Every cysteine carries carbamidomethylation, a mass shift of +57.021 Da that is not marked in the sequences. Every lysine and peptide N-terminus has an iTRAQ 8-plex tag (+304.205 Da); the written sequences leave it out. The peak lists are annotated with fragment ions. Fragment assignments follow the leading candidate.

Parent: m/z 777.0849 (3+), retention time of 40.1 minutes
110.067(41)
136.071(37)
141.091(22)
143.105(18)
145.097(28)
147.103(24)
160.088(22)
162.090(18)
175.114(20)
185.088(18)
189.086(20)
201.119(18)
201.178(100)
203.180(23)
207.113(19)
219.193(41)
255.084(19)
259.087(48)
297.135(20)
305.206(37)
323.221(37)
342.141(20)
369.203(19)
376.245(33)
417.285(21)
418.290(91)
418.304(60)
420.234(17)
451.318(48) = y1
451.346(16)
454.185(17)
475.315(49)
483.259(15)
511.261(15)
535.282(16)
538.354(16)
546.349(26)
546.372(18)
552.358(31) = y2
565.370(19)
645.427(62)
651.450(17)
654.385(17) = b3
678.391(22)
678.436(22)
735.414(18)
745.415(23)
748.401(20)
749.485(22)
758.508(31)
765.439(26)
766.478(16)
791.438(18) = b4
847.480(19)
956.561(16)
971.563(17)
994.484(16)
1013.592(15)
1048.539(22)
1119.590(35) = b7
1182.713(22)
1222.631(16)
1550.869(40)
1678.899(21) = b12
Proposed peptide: SVYHTLNMLSLDVTK 90%
PTMs: only the fixed ones
Calculated monoisotopic mass: 2328.2973 Da
Measured neutral mass: 2328.233 Da
Residues the ladder does not order: S1-Y3, T5-N7, M8-D12

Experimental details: Biological source: Arachis hypogaea. Digestion of the proteins employed trypsin. The instrument used was TripleTOF 5600.